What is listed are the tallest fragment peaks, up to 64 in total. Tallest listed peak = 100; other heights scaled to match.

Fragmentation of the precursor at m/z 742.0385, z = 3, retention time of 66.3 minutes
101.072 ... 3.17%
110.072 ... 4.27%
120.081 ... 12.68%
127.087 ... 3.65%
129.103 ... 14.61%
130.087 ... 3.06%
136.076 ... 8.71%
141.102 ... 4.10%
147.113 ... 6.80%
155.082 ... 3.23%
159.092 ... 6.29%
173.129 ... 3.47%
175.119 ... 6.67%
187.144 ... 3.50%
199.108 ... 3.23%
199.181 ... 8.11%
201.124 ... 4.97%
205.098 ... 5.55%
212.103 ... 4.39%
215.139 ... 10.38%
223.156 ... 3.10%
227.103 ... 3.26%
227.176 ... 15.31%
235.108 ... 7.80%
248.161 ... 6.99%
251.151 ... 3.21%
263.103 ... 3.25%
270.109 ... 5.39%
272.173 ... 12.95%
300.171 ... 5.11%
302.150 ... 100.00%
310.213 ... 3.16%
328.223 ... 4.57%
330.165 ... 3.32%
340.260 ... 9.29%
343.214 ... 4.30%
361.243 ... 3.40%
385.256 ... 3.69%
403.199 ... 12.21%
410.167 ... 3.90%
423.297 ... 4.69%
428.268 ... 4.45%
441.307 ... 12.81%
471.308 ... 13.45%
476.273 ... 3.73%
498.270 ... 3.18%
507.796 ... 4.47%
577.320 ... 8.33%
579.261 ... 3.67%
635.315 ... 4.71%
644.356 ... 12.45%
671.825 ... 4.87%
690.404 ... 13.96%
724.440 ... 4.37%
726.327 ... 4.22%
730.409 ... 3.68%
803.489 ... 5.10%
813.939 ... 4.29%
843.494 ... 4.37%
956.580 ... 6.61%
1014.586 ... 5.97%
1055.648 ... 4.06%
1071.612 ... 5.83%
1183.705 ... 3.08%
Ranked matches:
1. KIWC[+47.9847]FGPDGTGPNILTDITK [high]
Mass error: +2.5 ppm
Matched intensity: 48%
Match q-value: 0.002
Protein match: Elongation factor 2 (Eef2, P58252)
Position in protein: 648-667
Observed mass: 2223.094 Da
Order not shown by the fragments: K1-W3, G6-T10, P12-N13
Identified fragments:
| m/z | ion |
|---|---|
| 147.113 | y1 |
| 248.161 | y2 |
| 361.243 | y3 |
| 476.273 | y4 |
| 577.320 | y5 |
| 690.404 | y6 |
| 803.489 | y7 |
| 1014.586 | y9 |
| 507.796 | y9++ |
| 1071.612 | y10 |
| 428.268 | b3 |
| 579.261 | b4 |
| 726.327 | b5 |
| 129.103 | y1-H2O |
| 130.087 | y1-NH3 |
| 270.109 | GPD internal |
| 302.150 | FGP internal |
| 310.213 | ILT-H2O internal |
| 328.223 | ILT internal |
| 330.165 | LTD internal |
| 120.081 | Imm-F |
| 159.092 | Imm-W |

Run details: The sample under study is from Mus musculus. Sample conditions: strain: T. gondii ME49 expressing GFP and luciferase; material: bone marrow-derived dendritic cells; treatment: Toxoplasma gondii infection; time: 2 h post-infection. The proteins were cleaved with trypsin. Instrument used: Q Exactive HF. Fragmentation used: HCD.